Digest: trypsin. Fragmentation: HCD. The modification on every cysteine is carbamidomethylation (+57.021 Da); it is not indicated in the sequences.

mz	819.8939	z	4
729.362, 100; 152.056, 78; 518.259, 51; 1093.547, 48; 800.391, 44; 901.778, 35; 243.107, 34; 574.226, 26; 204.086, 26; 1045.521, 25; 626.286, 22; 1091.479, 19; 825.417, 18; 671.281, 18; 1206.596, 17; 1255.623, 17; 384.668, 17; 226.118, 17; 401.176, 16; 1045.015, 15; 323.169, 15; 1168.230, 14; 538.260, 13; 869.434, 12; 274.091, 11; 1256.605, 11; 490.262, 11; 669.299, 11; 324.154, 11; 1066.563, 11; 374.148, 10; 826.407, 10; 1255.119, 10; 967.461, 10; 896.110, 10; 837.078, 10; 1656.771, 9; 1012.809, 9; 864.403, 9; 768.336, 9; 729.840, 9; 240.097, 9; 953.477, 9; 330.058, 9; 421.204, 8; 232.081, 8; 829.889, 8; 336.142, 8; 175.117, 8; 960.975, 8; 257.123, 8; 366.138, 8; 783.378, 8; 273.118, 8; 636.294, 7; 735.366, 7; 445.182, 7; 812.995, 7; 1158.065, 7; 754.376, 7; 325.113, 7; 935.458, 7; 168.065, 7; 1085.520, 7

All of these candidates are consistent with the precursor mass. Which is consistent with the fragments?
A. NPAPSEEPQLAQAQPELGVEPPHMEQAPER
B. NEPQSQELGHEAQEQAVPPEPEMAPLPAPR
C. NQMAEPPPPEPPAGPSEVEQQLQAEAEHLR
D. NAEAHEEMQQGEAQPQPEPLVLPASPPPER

C fits best. Totals of matched b and y ions: 2 for A, 1 for B, 22 for C and 1 for D.

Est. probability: 99%
Annotation:
y20 3+	729.362
internal PPPPE	518.259
y20 2+	1093.547
y25 3+	901.778
b2	243.107
b5	574.226
y19 2+ 13C	1045.521
b10	1091.479
y7	825.417
b6	671.281
y22 2+	1206.596
y23 2+ 13C	1255.623
internal PAG	226.118
y19 2+	1045.015
internal PPAG	323.169
y24 3+	869.434
internal EPP	324.154
y9	1066.563
b3	374.148
y23 2+	1255.119
y23 3+	837.078
b7	768.336
y8	953.477
internal EPPP	421.204
y1	175.117
y17 2+	960.975
internal QQ	257.123
b4	445.182
y21 2+	1158.065
y6	754.376
y8-H2O	935.458